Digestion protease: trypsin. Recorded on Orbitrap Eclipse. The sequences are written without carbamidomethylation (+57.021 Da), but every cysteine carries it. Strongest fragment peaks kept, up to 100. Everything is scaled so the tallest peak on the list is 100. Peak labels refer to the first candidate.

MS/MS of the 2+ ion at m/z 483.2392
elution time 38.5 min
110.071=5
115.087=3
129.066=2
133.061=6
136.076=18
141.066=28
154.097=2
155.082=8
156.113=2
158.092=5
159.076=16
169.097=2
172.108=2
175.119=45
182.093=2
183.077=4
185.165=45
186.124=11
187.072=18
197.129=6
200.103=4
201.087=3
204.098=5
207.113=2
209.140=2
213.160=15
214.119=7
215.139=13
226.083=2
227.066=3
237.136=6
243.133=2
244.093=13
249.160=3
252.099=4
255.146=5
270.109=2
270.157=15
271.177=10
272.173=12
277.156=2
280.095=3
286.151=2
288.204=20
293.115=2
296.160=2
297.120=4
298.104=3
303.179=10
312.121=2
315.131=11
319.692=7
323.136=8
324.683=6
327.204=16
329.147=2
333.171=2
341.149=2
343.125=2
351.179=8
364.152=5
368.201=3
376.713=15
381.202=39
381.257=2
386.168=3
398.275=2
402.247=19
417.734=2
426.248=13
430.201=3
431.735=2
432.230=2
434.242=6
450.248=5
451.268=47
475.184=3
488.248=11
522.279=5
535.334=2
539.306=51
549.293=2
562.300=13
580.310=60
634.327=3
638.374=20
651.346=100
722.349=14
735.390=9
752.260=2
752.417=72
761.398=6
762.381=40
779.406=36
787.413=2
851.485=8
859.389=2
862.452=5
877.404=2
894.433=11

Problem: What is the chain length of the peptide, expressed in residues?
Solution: It has 8 residues.

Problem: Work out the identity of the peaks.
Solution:
| m/z | ion |
|---|---|
| 651.346 | y5 |
| 580.310 | y4 |
| 451.268 | y3 |
| 175.119 | y1 |
| 762.381 | y6-NH3 |
| 381.202 | y6-H2O 2+ |
| 779.406 | y6 |
| 288.204 | y2 |
| 187.072 | b2 |
| 136.076 | imm Y |
| 159.076 | a2 |
| 562.300 | y4-H2O |
| 244.093 | internal-DQ |
| 315.131 | b3 |
| 894.433 | y7 |
| 271.177 | y2-NH3 |
| 761.398 | y6-H2O |
| 434.242 | y3-NH3 |
| 158.092 | y1-NH3 |
| 364.152 | internal-AEY |
| 183.077 | internal-AE-H2O |
| 297.120 | b3-H2O |
| 200.103 | internal-QA |
| 249.160 | internal-YL-CO |
| 201.087 | internal-AE |
| 298.104 | b3-NH3 |
| 386.168 | b4 |
| 634.327 | y5-NH3 |
| 293.115 | internal-EY |
| 877.404 | y7-NH3 |
| 329.147 | internal-QAE |
| 172.108 | internal-QA-CO |
| 277.156 | internal-YL |

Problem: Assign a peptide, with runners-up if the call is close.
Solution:
- ADQAEYLR	99%
Apparently also in the isolation window: LVNVHVQR (2+, m/z 482.79): b2 213.160, y2 303.179, b3 327.204, y3 402.247, y4 539.306, y5 638.374, y6 752.417, y7 851.485